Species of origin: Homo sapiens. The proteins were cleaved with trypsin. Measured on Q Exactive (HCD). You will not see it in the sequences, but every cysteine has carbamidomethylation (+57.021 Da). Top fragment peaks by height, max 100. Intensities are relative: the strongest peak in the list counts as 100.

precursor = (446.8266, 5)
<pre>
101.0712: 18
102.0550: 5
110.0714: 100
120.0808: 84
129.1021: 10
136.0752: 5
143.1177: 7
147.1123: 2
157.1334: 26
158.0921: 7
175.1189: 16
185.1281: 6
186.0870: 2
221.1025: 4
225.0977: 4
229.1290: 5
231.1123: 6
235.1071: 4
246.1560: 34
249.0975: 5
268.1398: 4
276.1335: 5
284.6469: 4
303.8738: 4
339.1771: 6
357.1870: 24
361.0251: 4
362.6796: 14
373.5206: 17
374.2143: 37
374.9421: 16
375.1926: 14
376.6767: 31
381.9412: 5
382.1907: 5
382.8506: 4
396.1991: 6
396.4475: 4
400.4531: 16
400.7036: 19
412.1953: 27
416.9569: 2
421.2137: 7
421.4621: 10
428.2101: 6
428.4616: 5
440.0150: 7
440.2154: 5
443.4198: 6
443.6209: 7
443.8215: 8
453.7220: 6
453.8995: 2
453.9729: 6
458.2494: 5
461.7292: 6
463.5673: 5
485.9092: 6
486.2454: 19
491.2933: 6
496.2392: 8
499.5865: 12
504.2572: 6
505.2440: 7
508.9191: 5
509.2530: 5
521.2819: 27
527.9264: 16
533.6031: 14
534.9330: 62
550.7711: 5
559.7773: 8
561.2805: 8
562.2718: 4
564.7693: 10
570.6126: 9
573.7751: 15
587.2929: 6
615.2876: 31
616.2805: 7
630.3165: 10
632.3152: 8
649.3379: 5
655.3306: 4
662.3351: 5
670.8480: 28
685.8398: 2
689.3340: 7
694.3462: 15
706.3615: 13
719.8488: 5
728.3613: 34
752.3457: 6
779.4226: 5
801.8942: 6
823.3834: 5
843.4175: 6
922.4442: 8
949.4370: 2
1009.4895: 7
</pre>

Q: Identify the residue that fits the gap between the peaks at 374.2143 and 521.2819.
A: With a residue mass of 147.0684, phenylalanine (F) matches the gap of 147.0676.

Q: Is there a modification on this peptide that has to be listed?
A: Yes, it carries cyclisation to pyroglutamate on the N-terminus.

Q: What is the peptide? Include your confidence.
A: [Gln->pyro-Glu]-QRAFEHAVSHLQHGQFQAR
Estimated probability: 0.99

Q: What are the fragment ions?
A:
y(1)	175.1189
y(2)	246.1560
y(3)	374.2143
y(4)	521.2819
y(5)	649.3379
y(6)	706.3615
y(7)	843.4175
b(2)	268.1398
b(3)	339.1771
b(4)	486.2454
b(5)	615.2876
b(6)	752.3457
b(6)++	376.6767
b(7)	823.3834
b(7)++	412.1953
b(8)	922.4442
b(8)++	461.7292
b(9)	1009.4895
b(9)++	505.2440
b(10)++	573.7751
b(10)+++	382.8506
b(11)++	630.3165
b(12)++	694.3462
b(13)+++	508.9191
b(14)+++	527.9264
b(15)+++	570.6126
y(1)-NH3	158.0921
y(2)-NH3	229.1290
y(3)-NH3	357.1870
y(4)-NH3	504.2572
y(5)-NH3	632.3152
y(6)-NH3	689.3340
b(9)-H2O++	496.2392
b(10)-H2O++	564.7693
a(4)	458.2494
a(5)	587.2929
prec-NH3^5	443.4198
internal GQ	186.0870
internal SH	225.0977
internal QF	276.1335
Imm-Q	101.0712
Imm-E	102.0550
Imm-H	110.0714
Imm-F	120.0808
prec-NH3^5 M+1	443.6209
prec-NH3^5 M+2	443.8215
b(13)+++ M+1	509.2530

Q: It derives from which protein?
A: Perilipin-4 (PLIN4, Q96Q06), residues 1204 to 1222.

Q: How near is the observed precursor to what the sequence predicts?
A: The mass error is +1.2 ppm, as the calculated m/z is 446.8261.

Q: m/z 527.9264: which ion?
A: The signal at m/z 527.9264 corresponds to b(14)+++, namely the first 14 residues (QRAFEHAVSHLQHG), charge 3+.